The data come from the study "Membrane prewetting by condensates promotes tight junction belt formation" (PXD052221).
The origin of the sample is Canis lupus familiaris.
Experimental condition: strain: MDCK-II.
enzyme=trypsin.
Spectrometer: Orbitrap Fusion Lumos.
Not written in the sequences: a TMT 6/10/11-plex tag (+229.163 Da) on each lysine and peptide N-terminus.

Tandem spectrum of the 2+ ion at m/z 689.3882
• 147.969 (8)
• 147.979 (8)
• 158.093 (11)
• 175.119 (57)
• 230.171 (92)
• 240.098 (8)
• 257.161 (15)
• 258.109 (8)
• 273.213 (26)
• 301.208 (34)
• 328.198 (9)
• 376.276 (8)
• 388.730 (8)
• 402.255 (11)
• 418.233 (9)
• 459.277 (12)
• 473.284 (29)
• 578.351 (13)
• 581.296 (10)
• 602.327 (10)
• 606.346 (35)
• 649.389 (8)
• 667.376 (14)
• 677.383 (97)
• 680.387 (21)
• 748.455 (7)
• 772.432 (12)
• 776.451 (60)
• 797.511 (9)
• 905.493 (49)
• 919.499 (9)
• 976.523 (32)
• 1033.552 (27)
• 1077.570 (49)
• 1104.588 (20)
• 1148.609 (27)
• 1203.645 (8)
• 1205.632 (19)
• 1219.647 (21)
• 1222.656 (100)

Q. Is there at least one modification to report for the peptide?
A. No reportable modification.

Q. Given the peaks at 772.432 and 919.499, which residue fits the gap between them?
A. Taking the difference yields 147.067, in agreement with phenylalanine (F), residue mass 147.068.

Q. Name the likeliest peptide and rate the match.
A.
1) ATGFAVEQAVR (high, 99%)

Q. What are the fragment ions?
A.
158.093	y1-NH3
175.119	y1
230.171	whole tag
240.098	internal-EQ-H2O
257.161	y2-NH3
258.109	internal-EQ
273.213	a1
301.208	b1
328.198	y3-NH3
402.255	b2
459.277	b3
473.284	y4
578.351	a4
602.327	y5
606.346	b4
649.389	a5
677.383	b5
680.387	precursor-H2O++
748.455	a6
772.432	y7
776.451	b6
905.493	b7
919.499	y8
976.523	y9
1033.552	b8
1077.570	y10
1104.588	b9

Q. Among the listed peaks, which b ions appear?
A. b1, b2, b3, b4, b5, b6, b7, b8 and b9.

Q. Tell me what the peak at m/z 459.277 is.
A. Ion: b3. m/z: 459.277. Corresponds to the first 3 residues (ATG), charge 1+.